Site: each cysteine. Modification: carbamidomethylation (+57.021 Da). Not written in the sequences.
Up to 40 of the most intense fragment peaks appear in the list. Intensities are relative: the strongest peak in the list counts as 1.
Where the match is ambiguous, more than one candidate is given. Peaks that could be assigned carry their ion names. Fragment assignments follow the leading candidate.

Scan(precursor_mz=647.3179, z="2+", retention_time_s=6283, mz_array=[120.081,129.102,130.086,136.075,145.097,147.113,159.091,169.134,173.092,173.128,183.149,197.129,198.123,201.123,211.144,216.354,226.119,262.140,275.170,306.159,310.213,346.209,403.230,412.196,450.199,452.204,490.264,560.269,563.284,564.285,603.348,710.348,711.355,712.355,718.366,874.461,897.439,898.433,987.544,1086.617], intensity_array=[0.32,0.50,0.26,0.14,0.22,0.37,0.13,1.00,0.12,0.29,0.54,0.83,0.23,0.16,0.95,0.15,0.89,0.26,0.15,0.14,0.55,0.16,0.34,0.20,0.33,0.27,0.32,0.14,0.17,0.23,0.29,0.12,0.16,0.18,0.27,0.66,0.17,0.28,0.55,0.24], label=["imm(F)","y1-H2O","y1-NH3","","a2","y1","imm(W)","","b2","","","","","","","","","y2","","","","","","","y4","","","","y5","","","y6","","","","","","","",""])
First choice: ATPQWFIGMDK
Assignment confidence: firm
Formula: C60H88N14O16S; Monoisotopic mass: 1292.6223 Da; Error: -0.8 ppm; Intensity explained: 21%; Bond coverage: 6 of 10; Source protein: Isoleucine--tRNA ligase (ileS, B4F2T5); Observed mass: 1292.621 Da; Residues the ladder does not order: A1-T2, P3-W5, G8-M9

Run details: The study's record names Candida albicans and Proteus mirabilis HI4320. Recorded for this sample: strain: HI4320; medium: KBM cell culture medium; treatment: none (unconditioned medium); time: 5 h. Cleaved with trypsin. MS instrument: Q Exactive HF.